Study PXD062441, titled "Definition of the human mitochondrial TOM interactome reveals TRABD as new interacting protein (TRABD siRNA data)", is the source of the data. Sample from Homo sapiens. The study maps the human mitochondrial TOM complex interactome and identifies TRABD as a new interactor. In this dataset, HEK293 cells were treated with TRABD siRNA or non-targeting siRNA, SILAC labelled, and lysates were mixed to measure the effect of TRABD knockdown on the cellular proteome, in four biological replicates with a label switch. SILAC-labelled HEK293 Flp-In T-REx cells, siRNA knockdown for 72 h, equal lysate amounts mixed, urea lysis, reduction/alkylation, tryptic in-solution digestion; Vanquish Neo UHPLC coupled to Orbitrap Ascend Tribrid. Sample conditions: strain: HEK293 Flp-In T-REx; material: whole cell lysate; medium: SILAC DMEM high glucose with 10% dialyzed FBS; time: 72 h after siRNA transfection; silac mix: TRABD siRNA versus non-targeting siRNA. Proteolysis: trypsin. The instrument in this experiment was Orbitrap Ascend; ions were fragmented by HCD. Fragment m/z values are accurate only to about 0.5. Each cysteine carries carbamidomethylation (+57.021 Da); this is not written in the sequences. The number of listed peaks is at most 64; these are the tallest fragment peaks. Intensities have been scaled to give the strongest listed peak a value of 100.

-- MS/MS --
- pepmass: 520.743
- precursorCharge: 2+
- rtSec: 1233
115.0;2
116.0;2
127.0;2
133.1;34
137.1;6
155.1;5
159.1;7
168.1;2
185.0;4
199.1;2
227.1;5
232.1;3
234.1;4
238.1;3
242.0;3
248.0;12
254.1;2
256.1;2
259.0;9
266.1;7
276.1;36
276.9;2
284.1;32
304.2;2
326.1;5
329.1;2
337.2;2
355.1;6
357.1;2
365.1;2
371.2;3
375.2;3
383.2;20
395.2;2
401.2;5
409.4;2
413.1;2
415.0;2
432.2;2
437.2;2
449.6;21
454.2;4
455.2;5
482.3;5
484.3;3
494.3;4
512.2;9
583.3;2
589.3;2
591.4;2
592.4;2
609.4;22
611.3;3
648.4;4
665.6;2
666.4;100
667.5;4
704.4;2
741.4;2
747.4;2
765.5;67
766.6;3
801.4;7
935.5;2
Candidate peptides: {"DCVGPEVEK[Label:13C(6)15N(2)]": 0.99}
Molecular formula: C36[13C]6H69N9[15N]2O17S
Matched intensity: 64%
Cleavages seen: 6 of 8
Order taken from the database: D1-C2, P5-E6
Annotated peaks: 137.1: y1-H2O; 155.1: y1; 248.0: a2; 259.0: b2-NH3; 266.1: y2-H2O; 276.1: b2; 284.1: y2; 365.1: y3-H2O; 375.2: b3; 383.2: y3; 494.3: y4-H2O; 592.4: y5-NH3; 609.4: y5; 648.4: y6-H2O; 666.4: y6; 667.5: y6 iso1; 765.5: y7; 766.6: y7 iso1